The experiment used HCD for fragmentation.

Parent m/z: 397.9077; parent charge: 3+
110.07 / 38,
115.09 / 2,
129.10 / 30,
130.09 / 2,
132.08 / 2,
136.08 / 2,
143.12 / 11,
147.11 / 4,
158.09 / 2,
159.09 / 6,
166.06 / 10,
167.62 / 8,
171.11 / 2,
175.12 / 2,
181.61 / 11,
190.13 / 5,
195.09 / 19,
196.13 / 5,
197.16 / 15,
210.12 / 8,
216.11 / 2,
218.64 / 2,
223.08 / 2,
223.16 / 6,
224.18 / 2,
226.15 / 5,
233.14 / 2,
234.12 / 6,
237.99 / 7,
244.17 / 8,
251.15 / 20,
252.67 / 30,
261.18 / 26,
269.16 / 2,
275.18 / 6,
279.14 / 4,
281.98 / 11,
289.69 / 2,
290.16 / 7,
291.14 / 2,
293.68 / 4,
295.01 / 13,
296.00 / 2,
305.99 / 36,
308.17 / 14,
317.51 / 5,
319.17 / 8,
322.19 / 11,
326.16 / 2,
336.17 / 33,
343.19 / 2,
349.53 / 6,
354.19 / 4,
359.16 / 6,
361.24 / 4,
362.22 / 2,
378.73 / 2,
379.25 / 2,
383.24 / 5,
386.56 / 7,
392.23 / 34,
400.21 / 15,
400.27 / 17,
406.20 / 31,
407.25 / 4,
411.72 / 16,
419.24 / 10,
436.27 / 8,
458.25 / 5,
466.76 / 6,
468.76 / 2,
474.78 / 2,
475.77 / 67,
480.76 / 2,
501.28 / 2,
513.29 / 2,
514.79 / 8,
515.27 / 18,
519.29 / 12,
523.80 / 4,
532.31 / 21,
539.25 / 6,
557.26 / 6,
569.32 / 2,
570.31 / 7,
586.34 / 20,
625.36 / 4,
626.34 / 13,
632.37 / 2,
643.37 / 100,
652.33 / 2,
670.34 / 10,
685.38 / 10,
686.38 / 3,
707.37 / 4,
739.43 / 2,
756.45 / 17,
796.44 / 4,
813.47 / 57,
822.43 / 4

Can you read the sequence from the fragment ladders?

The precursor ion (m/z 397.9077, charge 3+) has a neutral mass of 1190.701 Da.

The y series goes from the C-terminus, and its starting value is water plus a proton (19.018):
y1 147.11: +128.09 = K
y2 244.17: +97.06 = P
y3 400.27: +156.10 = R
y4 586.34: +186.07 = W
y5 643.37: +57.03 = G
y6 756.45: +113.08 = L/I
y7 813.47: +57.02 = G
Delta mass, final y ion to intact peptide (MH+): 378.24 = an unassigned stretch

Take a proton (1.007) as the start and read the b series from the N-terminus:
b ion 379.25: +378.24 = an unassigned stretch
b ion 436.27: +57.02 = G

Putting the steps together: (378.24 Da)GLGWRPK. This is not a full sequence. Mass does not tell L from I, so L stands for either.

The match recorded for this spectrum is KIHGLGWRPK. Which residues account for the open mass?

378.24 Da is KIH, whose residues add up to 378.238.
Peptide mass: 1190.704 Da (calculated).

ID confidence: 0.99
Annotated peaks: {"110.07": "immonium H", "129.10": "y1-H2O", "130.09": "y1-NH3", "143.12": "int(GL-CO)", "147.11": "y1", "159.09": "immonium W", "171.11": "int(GL)", "181.61": "b3-NH3++", "190.13": "b3++", "195.09": "int(HG)", "210.12": "b4-NH3++", "218.64": "b4++", "223.16": "int(IH-CO)", "224.18": "b2-H2O", "226.15": "y2-H2O", "244.17": "y2", "251.15": "int(IH)", "275.18": "b5++", "293.68": "y4++", "308.17": "int(IHG)", "317.51": "y8+++", "322.19": "y5++", "343.19": "int(WR)", "361.24": "b3-H2O", "362.22": "b3-NH3", "378.73": "y6++", "379.25": "b3", "383.24": "y3-NH3", "392.23": "p-NH3+++", "400.21": "int(GWR)", "400.27": "y3", "419.24": "b4-NH3", "436.27": "b4", "474.78": "b8++", "475.77": "y8++", "514.79": "b9-NH3++", "523.80": "y9-NH3++", "532.31": "y9++", "569.32": "y4-NH3", "586.34": "y4", "626.34": "y5-NH3", "643.37": "y5", "739.43": "y6-NH3", "756.45": "y6", "796.44": "y7-NH3", "813.47": "y7"}